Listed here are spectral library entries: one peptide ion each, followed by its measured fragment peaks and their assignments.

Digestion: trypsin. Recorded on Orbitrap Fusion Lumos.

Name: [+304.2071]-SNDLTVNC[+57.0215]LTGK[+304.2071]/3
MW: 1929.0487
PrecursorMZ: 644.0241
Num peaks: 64
201.123 5 internal-TV
226.826 24
233.180 6
240.134 5
246.127 7
258.144 4
275.081 13 internal-NC[+57.0215]
280.690 7
289.204 4
305.215 10 tag ion
311.162 7
344.720 8
367.703 6
376.253 9
388.165 5 internal-NC[+57.0215]L
388.288 5
394.755 6
395.225 5
400.710 6
409.222 36
418.228 33
444.759 11
451.319 25 y1
458.756 14
489.336 17
506.288 8 b2
507.333 9
508.341 79 y2
515.779 3
550.287 3
559.293 6
560.374 18
561.370 8
591.378 5 y3-H2O
604.799 24
608.389 6
609.389 100 y3
621.316 77 b3
688.431 38
704.463 4 y4-H2O
706.404 4 a4
722.473 26 y4
734.400 46 b4
787.501 6
788.504 10
791.420 9
807.453 5 a5
816.434 3
817.437 55 b5-H2O
834.445 5
835.448 63 b5
844.516 5
845.525 6
882.507 7 y5
906.524 4 a6
916.505 11 b6-H2O
927.557 4
928.559 13
934.516 21 b6
945.568 3
946.573 6
996.544 9 y6
1048.560 14 b7
1117.582 7
Estimated confidence: confident, 99%

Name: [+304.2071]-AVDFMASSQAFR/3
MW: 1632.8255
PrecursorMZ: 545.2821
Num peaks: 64
120.081 27 F immonium
158.093 2 y1-NH3
175.118 12 y1
203.118 1
216.098 2 internal-SQ
226.811 2
226.827 10
232.177 2
251.121 2
271.176 2
272.629 1
285.119 2 internal-SSQ-H2O
295.676 1
303.130 1 internal-SSQ
305.160 5 y2-NH3
305.213 3 tag ion
322.187 4 y2
328.198 1
348.255 3 a1
374.166 3 internal-ASSQ
376.202 3
376.251 15 b1
393.223 10 y3
418.297 3
451.321 2
458.307 19
475.319 13 b2
492.347 1
504.254 3 y4-NH3
517.365 1
518.362 1
521.281 8 y4
589.343 4
590.345 100 b3
591.290 1 y5-NH3
608.314 19 y5
632.392 6
659.327 2
663.345 2
677.334 3 y6-H2O
678.322 2 y6-NH3
689.414 4
695.345 43 y6
709.418 14 a4
736.418 3
737.414 69 b4
748.370 5 y7-H2O
749.361 3 y7-NH3
766.382 49 y7
774.503 1
802.498 5
840.460 2 a5
858.521 1
868.455 6 b5
879.416 2 y8-H2O
897.423 9 y8
911.525 3
928.557 16
929.556 25
929.676 1
933.568 6
935.577 2
939.490 1 b6
958.553 1
Estimated confidence: confident, 99%